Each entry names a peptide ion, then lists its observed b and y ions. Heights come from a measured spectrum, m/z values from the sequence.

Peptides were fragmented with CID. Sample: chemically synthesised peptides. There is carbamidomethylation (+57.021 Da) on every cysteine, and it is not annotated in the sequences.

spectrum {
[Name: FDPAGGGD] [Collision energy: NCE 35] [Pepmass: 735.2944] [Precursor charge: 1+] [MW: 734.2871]
Product m/z, Rel. Int., Ion
305.11, 4, y4
360.16, 4, b3
376.15, 3, y5
431.19, 6, b4
473.20, 100, y6
488.21, 12, b5
545.24, 17, b6
588.23, 1, y7
602.26, 24, b7
}

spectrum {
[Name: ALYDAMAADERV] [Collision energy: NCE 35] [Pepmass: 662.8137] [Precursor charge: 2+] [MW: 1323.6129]
Product m/z, Rel. Int., Ion
274.19, 6, y2
348.19, 3, b3
403.23, 27, y3
463.22, 6, b4
489.22, 3, y9 2+
518.26, 28, y4
534.26, 15, b5
570.75, 34, y10 2+
589.29, 40, y5
604.27, 100, b11 2+
627.30, 6, y11 2+
736.33, 24, b7
791.37, 24, y7
807.37, 19, b8
862.41, 10, y8
922.40, 8, b9
977.44, 13, y9
1051.44, 5, b10
1140.50, 9, y10
1207.54, 3, b11
}

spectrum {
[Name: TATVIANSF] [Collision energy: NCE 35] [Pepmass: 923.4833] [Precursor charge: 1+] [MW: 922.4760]
Product m/z, Rel. Int., Ion
367.16, 3, y3
373.21, 7, b4
438.20, 5, y4
486.29, 29, b5
551.28, 31, y5
557.33, 26, b6
650.35, 7, y6
671.37, 17, b7
751.40, 17, y7
758.40, 100, b8
}

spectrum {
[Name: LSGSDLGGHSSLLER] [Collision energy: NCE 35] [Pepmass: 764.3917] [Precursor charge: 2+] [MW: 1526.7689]
Product m/z, Rel. Int., Ion
304.16, 9, y2
345.18, 3, b4
412.70, 3, b9 2+
417.25, 16, y3
421.23, 3, y7 2+
449.74, 1, y8 2+
456.21, 1, b10 2+
460.20, 16, b5
478.25, 4, y9 2+
499.73, 4, b11 2+
530.33, 12, y4
534.79, 26, y10 2+
556.27, 5, b12 2+
573.29, 7, b6
592.31, 11, y11 2+
612.81, 5, b13 2+
617.36, 27, y5
630.31, 7, b7
635.82, 8, y12 2+
664.33, 69, y13 2+
677.34, 1, b14 2+
687.33, 5, b8
704.39, 54, y6
707.85, 53, y14 2+
824.39, 28, b9
841.45, 27, y7
898.47, 36, y8
911.42, 14, b10
955.50, 100, y9
998.45, 5, b11
1068.58, 39, y10
1111.54, 11, b12
1183.61, 7, y11
1224.62, 8, b13
1327.66, 3, y13
1353.66, 16, b14
}